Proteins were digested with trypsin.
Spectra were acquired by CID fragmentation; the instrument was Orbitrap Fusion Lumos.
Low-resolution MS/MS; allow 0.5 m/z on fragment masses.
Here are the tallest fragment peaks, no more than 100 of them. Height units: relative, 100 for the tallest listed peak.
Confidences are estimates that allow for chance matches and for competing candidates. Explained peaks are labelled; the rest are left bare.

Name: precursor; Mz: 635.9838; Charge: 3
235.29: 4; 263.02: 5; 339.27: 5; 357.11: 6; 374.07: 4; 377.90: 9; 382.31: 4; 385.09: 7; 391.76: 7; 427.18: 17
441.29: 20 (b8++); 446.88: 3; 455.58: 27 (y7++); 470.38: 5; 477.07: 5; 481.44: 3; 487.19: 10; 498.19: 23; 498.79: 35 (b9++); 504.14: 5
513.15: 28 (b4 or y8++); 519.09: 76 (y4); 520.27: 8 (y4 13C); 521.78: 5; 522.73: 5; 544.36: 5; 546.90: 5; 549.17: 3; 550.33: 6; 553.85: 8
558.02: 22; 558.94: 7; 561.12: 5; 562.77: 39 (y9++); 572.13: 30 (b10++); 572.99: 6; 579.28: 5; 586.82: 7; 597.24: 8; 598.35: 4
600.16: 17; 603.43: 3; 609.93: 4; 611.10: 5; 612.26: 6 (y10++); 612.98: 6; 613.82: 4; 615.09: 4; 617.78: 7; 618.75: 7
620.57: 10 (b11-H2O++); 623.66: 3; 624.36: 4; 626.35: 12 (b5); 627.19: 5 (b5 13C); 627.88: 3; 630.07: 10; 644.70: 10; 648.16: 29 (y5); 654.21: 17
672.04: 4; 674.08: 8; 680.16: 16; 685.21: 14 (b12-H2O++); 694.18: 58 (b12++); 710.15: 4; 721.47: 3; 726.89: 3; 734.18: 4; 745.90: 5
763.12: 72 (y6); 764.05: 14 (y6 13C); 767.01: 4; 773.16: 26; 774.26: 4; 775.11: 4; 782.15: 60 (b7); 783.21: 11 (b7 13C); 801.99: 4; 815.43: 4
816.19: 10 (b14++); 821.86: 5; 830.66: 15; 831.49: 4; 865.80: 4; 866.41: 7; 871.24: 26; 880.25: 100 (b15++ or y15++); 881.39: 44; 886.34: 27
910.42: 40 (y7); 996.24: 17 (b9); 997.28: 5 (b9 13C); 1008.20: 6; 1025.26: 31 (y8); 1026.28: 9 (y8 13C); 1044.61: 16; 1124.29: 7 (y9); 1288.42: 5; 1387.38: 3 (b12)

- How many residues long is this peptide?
  Number of residues: 16.

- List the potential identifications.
  FLHDIGVVDFDEPFQK
Conf.: almost certain

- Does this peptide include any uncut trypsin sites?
  None present.

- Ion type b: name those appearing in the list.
  b5, b7, b8, b9, b10, b12 and b14.

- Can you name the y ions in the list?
  y4, y5, y6, y7, y8, y9 and y10.